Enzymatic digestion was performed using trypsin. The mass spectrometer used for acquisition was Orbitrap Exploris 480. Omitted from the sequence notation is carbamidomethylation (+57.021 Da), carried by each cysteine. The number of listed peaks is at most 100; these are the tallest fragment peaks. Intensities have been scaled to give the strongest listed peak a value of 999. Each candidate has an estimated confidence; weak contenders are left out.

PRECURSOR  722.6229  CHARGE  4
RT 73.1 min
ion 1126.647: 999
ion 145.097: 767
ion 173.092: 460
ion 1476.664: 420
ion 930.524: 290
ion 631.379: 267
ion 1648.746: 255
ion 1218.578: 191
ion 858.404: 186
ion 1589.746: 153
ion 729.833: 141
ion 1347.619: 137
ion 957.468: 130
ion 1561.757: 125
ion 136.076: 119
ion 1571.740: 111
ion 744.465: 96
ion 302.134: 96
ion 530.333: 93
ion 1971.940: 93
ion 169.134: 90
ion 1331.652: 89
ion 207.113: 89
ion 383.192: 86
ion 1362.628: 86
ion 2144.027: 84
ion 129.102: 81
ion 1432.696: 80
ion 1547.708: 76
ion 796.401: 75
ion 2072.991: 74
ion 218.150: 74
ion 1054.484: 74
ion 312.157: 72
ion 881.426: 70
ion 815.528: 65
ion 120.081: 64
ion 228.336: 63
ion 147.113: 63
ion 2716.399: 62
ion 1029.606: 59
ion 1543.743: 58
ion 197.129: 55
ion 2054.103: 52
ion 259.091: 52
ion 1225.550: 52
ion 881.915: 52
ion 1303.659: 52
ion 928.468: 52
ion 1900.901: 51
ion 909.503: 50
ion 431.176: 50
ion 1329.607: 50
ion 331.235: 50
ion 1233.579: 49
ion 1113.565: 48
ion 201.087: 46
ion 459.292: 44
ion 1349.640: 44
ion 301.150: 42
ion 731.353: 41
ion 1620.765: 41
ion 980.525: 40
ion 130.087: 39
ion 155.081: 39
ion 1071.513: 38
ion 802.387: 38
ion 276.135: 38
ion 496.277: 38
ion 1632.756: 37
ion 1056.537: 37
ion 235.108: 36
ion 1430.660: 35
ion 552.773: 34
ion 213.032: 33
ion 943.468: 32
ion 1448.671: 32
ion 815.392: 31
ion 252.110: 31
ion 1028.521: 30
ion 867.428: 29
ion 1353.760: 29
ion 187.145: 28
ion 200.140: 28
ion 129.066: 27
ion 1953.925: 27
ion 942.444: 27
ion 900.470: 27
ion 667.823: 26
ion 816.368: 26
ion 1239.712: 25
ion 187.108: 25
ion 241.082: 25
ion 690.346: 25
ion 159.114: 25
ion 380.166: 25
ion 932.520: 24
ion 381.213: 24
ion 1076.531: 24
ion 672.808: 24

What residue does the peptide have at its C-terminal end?
It is lysine (K).

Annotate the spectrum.
147.113 y(1)+ +K | 218.150 y(2)+ +A | 331.235 y(3)+ +I | 459.292 y(4)+ +Q | 530.333 y(5)+ +A | 631.379 y(6)+ +T | 744.465 y(7)+ +I | 930.524 y(9)+ +DA | 1029.606 y(10)+ +V | 1126.647 y(11)+ +P | 1239.712 y(12)+ +I | 1353.760 y(13)+ +N | 2054.103 y(20)+ | 173.092 b(2)+ +TA | 302.134 b(3)+ +E | 431.176 b(4)+ +E | 1648.746 b(15)+ | 881.426 b(16)++ +I | 2072.991 b(19)+ +PVD | 2144.027 b(20)+ +A | 129.102 y(1)-H2O+ | 130.087 y(1)-NH3+ | 200.140 y(2)-H2O+ | 155.081 b(2)-H2O+ | 816.368 b(7)-H2O+ | 145.097 a(2)+ | 129.066 internal GA | 169.134 internal PV-CO | 197.129 internal PV | 201.087 internal AE | 241.082 internal EE-H2O | 252.110 internal HN | 259.091 internal EE | 276.135 internal FQ | 301.150 internal TAQ | 312.157 internal PVD | 380.166 internal GAHN | 383.192 internal PVDA | 496.277 internal PVDAI | 120.081 immonium F

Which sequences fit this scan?
TAEEFQQGHLQGAHNIPVDAITAQIAK (99%)

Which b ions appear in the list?
b2, b3, b4, b15, b16, b19 and b20.

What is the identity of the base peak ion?
m/z 1126.647 = y(11)+; the last 11 residues (PVDAITAQIAK), charge 1+.